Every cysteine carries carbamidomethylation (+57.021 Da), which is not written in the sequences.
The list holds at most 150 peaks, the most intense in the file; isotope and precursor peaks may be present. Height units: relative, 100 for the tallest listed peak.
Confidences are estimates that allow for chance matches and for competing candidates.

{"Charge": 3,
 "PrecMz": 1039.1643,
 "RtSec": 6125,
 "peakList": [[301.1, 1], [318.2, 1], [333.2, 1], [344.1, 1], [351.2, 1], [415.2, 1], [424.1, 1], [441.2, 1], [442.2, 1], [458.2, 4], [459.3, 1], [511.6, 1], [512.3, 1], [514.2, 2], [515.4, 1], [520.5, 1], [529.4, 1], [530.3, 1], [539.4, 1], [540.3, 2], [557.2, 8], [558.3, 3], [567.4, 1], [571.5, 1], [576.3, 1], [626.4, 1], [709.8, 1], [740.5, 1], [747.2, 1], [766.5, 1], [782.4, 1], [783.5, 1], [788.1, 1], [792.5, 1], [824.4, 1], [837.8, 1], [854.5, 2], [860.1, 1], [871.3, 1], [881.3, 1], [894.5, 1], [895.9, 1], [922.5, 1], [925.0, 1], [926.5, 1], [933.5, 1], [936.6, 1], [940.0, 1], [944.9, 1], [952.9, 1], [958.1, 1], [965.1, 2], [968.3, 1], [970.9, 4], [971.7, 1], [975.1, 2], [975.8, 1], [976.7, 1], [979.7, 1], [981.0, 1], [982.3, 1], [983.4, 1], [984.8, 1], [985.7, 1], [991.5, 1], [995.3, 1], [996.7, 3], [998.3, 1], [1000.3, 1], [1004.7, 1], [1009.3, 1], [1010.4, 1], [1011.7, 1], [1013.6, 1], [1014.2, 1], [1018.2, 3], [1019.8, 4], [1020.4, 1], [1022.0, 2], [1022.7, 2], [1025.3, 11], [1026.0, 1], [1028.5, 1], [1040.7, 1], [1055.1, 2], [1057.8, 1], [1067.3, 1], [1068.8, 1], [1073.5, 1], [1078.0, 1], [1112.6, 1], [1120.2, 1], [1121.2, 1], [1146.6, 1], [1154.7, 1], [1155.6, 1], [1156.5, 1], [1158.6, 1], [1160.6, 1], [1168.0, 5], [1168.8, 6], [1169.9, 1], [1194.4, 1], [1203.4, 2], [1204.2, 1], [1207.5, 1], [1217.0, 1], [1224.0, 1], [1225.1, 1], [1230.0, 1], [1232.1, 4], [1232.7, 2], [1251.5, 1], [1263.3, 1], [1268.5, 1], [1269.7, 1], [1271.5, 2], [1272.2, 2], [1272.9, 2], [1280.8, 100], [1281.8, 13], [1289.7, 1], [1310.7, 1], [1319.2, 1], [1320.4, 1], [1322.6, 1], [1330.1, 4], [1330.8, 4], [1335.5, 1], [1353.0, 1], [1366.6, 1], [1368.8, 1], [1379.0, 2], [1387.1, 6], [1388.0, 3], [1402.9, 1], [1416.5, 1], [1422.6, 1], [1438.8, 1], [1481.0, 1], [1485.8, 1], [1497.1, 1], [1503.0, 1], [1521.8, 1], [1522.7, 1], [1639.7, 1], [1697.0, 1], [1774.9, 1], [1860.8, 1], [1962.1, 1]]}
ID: [Carbamyl]-YHNVPGAPEFTYSIQTIDQSRETYQK (very low)
What each peak is:
1168.0 y(19) 2+
1203.4 y(20) 2+ +A
1330.1 y(23) 2+ +VPG
1387.1 y(24) 2+ +N
458.2 b(3) +[Carbamyl]-YHN
557.2 b(4) +V
1330.8 b(23)-H2O 2+
459.3 b(3) isotope
558.3 b(4) isotope

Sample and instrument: This sample is of Bacillus subtilis subsp. subtilis str. 168 origin. The protein sample was treated with trypsin for digestion. Fragmentation: CID. The fragment scans are low resolution (about ±0.5 m/z).